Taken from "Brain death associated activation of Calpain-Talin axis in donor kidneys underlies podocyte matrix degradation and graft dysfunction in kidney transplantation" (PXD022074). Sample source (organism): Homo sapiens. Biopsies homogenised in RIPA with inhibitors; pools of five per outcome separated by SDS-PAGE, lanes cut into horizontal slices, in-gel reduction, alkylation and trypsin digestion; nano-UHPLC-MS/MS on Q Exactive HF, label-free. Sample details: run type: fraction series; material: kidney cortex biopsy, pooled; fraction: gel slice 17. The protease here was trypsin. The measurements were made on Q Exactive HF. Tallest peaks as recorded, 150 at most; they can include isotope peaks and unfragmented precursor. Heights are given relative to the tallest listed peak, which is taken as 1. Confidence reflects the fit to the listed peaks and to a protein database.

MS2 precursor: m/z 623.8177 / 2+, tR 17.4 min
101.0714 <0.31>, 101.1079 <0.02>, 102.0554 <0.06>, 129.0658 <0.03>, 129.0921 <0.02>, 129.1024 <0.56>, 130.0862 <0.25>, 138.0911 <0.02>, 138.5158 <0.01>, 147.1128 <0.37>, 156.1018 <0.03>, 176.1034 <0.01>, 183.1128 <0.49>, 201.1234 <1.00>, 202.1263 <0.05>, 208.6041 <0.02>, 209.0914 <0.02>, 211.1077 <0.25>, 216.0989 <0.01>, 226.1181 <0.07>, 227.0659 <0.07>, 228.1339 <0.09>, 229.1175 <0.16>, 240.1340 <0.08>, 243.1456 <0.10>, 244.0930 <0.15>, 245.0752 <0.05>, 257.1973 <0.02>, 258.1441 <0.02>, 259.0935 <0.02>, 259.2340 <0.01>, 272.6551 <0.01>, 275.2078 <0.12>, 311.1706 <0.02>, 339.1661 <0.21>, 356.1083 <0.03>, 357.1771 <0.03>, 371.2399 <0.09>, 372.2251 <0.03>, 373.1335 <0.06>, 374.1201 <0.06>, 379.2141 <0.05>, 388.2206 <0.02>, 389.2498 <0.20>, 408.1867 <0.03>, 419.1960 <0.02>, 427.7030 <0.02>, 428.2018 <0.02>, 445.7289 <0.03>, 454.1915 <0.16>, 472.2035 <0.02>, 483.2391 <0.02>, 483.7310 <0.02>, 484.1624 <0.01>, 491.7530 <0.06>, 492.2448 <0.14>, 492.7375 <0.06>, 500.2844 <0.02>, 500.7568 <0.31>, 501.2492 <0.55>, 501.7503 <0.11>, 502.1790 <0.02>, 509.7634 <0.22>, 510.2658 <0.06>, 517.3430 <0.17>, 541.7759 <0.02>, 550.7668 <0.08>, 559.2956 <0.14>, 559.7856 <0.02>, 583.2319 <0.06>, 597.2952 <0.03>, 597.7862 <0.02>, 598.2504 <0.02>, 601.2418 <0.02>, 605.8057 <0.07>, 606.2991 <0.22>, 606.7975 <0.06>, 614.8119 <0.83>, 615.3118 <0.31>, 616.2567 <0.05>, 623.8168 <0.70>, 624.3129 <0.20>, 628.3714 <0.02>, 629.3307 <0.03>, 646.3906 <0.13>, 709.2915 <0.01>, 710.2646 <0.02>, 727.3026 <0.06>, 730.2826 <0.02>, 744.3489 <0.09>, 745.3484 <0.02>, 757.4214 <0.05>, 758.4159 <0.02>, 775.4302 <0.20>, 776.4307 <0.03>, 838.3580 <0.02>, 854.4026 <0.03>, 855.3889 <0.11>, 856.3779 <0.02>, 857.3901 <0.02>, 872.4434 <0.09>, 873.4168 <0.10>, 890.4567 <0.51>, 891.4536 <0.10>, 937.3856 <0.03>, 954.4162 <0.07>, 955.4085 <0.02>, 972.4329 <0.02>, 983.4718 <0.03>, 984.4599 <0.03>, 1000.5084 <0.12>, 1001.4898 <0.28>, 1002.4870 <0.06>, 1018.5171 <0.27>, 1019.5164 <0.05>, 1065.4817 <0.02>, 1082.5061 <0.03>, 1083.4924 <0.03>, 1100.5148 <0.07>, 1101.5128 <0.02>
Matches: {"EVQDEEKNKK": "confident"}
PTMs: none; Elemental formula: C51H87N15O21; Error: +0.6 ppm; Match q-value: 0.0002; Precursor neutral mass: 1245.621 Da; Residues whose order the peaks leave open: none
Fragment annotation:
imm. Q: 101.0714
imm. K: 101.1079
a1: 102.0554
y1-H2O: 129.1024
y1-NH3: 130.0862
y1: 147.1128
a2: 201.1234
a2 iso1: 202.1263
b2-H2O: 211.1077
internal QD-CO: 216.0989
internal DE-H2O: 227.0659
internal VQ: 228.1339
b2: 229.1175
internal EK-H2O: 240.1340
internal KN: 243.1456
internal QD: 244.0930
internal DE: 245.0752
y2-H2O: 257.1973
internal EK: 258.1441
internal EE: 259.0935
y2: 275.2078
b3-H2O: 339.1661
internal DEE-H2O: 356.1083
b3: 357.1771
y3-H2O: 371.2399
y3-NH3: 372.2251
internal QDE: 373.1335
internal DEE: 374.1201
y6-H2O^2: 379.2141
y6^2: 388.2206
y3: 389.2498
y7^2: 445.7289
b4-H2O: 454.1915
b4: 472.2035
internal EKNK: 500.2844
y8-H2O^2: 500.7568
y8-NH3^2: 501.2492
y8-NH3^2 iso1: 501.7503
internal QDEE: 502.1790
y8^2: 509.7634
y8^2 iso1: 510.2658
y4: 517.3430
b9^2: 550.7668
y9^2: 559.2956
b5-H2O: 583.2319
b5: 601.2418
precursor-H2O^2: 614.8119
precursor-H2O^2 iso1: 615.3118
precursor^2: 623.8168
precursor^2 iso1: 624.3129
y5-H2O: 628.3714
y5: 646.3906
b6: 730.2826
y6-H2O: 757.4214
y6: 775.4302
y6 iso1: 776.4307
y7-H2O: 872.4434
y7-NH3: 873.4168
y7: 890.4567
y7 iso1: 891.4536
b8-H2O: 954.4162
b8: 972.4329
y8-H2O: 1000.5084
y8-NH3: 1001.4898
y8-NH3 iso1: 1002.4870
y8: 1018.5171
y8 iso1: 1019.5164
b9-H2O: 1082.5061
b9-NH3: 1083.4924
b9: 1100.5148
b9 iso1: 1101.5128